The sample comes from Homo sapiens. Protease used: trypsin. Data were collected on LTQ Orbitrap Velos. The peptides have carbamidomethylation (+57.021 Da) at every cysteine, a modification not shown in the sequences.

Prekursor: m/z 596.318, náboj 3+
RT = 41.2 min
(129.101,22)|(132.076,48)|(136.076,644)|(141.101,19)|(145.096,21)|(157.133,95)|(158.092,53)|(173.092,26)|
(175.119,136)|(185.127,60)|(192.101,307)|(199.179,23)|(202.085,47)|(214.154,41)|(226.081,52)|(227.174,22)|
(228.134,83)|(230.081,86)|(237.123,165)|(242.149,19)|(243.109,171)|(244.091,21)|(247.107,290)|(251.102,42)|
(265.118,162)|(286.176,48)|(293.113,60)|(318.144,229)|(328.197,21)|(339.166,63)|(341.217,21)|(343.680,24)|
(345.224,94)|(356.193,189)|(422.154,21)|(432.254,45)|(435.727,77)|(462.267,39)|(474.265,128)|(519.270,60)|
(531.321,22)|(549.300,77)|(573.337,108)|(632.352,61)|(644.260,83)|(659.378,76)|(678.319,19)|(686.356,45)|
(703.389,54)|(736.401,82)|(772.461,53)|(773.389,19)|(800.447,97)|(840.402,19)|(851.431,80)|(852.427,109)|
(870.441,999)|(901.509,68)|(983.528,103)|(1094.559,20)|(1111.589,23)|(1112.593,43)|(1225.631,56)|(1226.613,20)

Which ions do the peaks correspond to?
870.441 = y8; 136.076 = immonium Y; 247.107 = b2-H2O; 318.144 = b3-H2O; 356.193 = LNQ internal; 243.109 = NQ internal; 237.123 = a2; 265.118 = b2; 175.119 = y1; 852.427 = y8-H2O; 983.528 = y9; 157.133 = AI-CO internal; 228.134 = LN internal; 549.300 = y5; 435.727 = y8(2+); 185.127 = AI internal; 1225.631 = y11; 158.092 = y1-NH3; 286.176 = TAI internal; 686.356 = y6; 214.154 = QI-CO internal; 462.267 = y4; 173.092 = TA internal; 343.680 = y6(2+); 199.179 = IL-CO internal; 1111.589 = y10; 227.174 = IL internal; 145.096 = TA-CO internal; 341.217 = ILN internal; 1094.559 = y10-NH3; 242.149 = QI internal; 773.389 = y7

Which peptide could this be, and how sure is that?
YTAILNQIPSHSSSIR
Posterior probability: 99%
Could also be: none in contention
Further peaks fit a co-eluting peptide: NKDQGTYEDYVEGLR, charge 3, m/z 596.28; its peaks: 345.224 = y3; 474.265 = y4; 573.337 = y5; 736.401 = y6; 851.431 = y7